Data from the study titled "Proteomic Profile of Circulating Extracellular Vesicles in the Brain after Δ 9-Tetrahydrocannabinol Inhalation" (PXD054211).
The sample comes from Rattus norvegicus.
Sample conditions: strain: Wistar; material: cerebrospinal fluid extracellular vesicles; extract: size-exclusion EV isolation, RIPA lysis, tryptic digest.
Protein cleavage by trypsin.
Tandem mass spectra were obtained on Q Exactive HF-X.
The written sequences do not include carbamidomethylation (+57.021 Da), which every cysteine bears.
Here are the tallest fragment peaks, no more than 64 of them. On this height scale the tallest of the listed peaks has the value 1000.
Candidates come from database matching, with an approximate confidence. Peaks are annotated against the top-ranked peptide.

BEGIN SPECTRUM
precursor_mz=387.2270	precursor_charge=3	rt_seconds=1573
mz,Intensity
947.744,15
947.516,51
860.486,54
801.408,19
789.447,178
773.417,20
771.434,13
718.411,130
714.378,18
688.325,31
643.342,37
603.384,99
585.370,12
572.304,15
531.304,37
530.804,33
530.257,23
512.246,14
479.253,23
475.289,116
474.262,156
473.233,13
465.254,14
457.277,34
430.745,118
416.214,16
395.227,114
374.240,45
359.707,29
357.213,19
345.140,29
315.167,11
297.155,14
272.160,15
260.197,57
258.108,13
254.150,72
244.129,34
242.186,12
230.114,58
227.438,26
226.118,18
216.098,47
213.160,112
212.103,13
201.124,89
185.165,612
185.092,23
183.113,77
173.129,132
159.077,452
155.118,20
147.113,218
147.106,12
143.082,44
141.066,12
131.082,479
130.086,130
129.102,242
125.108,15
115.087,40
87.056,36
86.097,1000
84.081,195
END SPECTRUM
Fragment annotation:
  84.08 imm(K-NH3)
  86.10 imm(L/I)
  87.06 imm(N)
  115.09 internal AA-CO
  129.10 y1-H2O
  130.09 y1-NH3
  131.08 internal SA-CO
  141.07 internal SA-H2O
  143.08 internal AA
  147.11 y1
  159.08 internal SA
  173.13 internal LS-CO
  183.11 internal LS-H2O
  185.17 a2
  201.12 internal LS
  212.10 internal SAA-H2O
  213.16 b2
  216.10 internal TN
  230.11 internal SAA
  242.19 y2-H2O
  244.13 internal DK
  254.15 internal LSA-H2O
  258.11 internal AAD
  260.20 y2
  272.16 internal LSA
  315.17 internal ADK
  345.14 internal SAAD
  357.21 y3-NH3
  359.71 y6(2+)
  374.24 y3
  395.23 y7(2+)
  416.21 internal ADKT
  430.75 y8(2+)
  457.28 y4-H2O
  465.25 y9-H2O(2+)
  474.26 y9(2+)
  475.29 y4
  530.80 y10(2+)
  531.30 y10(2+) 13C
  585.37 y5-H2O
  603.38 y5
  718.41 y6
  771.43 y7-H2O
  789.45 y7
  860.49 y8
  947.52 y9
Ranking:
1) VLSAADKTNIK, almost certain, 99%
Mods: none; Elemental formula: C50H90N14O17; Precursor error: -1.4 ppm; Intensity explained: 94%; Bond coverage: 10 of 10; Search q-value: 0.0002; Measured neutral mass: 1158.659 Da; Stretches of unproven order: none